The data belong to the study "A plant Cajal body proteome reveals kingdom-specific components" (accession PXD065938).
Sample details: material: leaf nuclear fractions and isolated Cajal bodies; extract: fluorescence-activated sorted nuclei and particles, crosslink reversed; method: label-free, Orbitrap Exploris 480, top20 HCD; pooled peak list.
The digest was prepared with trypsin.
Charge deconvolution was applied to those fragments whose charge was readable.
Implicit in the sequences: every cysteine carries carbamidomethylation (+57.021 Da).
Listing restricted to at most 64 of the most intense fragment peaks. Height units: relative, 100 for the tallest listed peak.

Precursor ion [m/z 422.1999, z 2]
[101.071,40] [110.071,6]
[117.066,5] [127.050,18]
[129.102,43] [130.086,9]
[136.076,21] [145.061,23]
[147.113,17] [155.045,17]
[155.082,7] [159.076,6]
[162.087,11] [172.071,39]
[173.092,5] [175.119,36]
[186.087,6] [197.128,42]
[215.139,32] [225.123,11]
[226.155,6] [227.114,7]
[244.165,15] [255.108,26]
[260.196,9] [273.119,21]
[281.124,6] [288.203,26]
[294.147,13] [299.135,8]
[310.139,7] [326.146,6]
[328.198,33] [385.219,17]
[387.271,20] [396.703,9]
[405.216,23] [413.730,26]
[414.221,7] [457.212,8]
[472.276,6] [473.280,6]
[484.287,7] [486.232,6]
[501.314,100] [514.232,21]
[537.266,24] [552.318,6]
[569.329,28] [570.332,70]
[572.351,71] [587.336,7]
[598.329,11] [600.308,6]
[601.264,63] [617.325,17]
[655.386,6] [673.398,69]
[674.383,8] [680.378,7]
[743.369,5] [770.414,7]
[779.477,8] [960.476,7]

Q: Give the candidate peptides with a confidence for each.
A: ELSGYM[+15.9949]K
Estimated probability: 99%

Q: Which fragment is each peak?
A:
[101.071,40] [?] [110.071,6] [?]
[117.066,5] [?] [127.050,18] [?]
[129.102,43] [y1-H2O] [130.086,9] [y1-NH3]
[136.076,21] [immonium Y] [145.061,23] [?]
[147.113,17] [y1] [155.045,17] [?]
[155.082,7] [?] [159.076,6] [?]
[162.087,11] [?] [172.071,39] [?]
[173.092,5] [?] [175.119,36] [?]
[186.087,6] [?] [197.128,42] [?]
[215.139,32] [a2] [225.123,11] [b2-H2O]
[226.155,6] [?] [227.114,7] [?]
[244.165,15] [?] [255.108,26] [?]
[260.196,9] [?] [273.119,21] [?]
[281.124,6] [?] [288.203,26] [?]
[294.147,13] [y2] [299.135,8] [?]
[310.139,7] [?] [326.146,6] [?]
[328.198,33] [?] [385.219,17] [?]
[387.271,20] [?] [396.703,9] [?]
[405.216,23] [?] [413.730,26] [?]
[414.221,7] [?] [457.212,8] [y3]
[472.276,6] [?] [473.280,6] [?]
[484.287,7] [?] [486.232,6] [?]
[501.314,100] [?] [514.232,21] [y4]
[537.266,24] [y5-CH4SO] [552.318,6] [?]
[569.329,28] [?] [570.332,70] [?]
[572.351,71] [?] [587.336,7] [?]
[598.329,11] [?] [600.308,6] [?]
[601.264,63] [y5] [617.325,17] [?]
[655.386,6] [?] [673.398,69] [?]
[674.383,8] [?] [680.378,7] [?]
[743.369,5] [?] [770.414,7] [?]
[779.477,8] [?] [960.476,7] [?]

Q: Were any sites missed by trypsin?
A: None.

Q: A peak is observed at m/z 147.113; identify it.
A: m/z 147.113 is labelled y1, which refers to the last residue (K), charge 1+.